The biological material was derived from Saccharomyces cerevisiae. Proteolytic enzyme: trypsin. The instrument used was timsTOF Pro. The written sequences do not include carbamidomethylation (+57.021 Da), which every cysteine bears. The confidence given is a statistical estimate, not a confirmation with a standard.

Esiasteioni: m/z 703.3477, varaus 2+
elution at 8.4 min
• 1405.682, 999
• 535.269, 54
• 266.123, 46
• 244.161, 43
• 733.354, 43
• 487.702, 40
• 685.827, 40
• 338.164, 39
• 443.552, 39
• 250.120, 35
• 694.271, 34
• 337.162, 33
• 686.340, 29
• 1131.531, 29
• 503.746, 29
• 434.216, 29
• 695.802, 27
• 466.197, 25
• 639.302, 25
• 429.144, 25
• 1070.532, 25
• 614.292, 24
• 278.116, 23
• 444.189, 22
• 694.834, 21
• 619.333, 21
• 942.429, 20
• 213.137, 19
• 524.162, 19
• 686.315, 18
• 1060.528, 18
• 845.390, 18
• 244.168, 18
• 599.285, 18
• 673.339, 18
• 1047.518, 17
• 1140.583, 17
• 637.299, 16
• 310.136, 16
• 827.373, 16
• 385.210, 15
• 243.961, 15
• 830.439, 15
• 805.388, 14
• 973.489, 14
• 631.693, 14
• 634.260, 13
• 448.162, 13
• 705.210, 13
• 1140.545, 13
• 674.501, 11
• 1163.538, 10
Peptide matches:
  HQAPPAAPNYDPK: 90%
Elemental formula: C63H92N18O19; Backbone bonds with an ion: 6 of 12; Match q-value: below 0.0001; Residues the ladder does not order: H1-Q2, P5-A7, P8-Y10, P12-K13
Explained peaks:
* 244.168 = y2
* 266.123 = b2
* 337.162 = b3
* 434.216 = b4
* 535.269 = y10^2
* 673.339 = b7
* 694.834 = precursor-NH3^2
* 733.354 = y6
* 1047.518 = b10
* 1140.583 = y11
* 1405.682 = precursor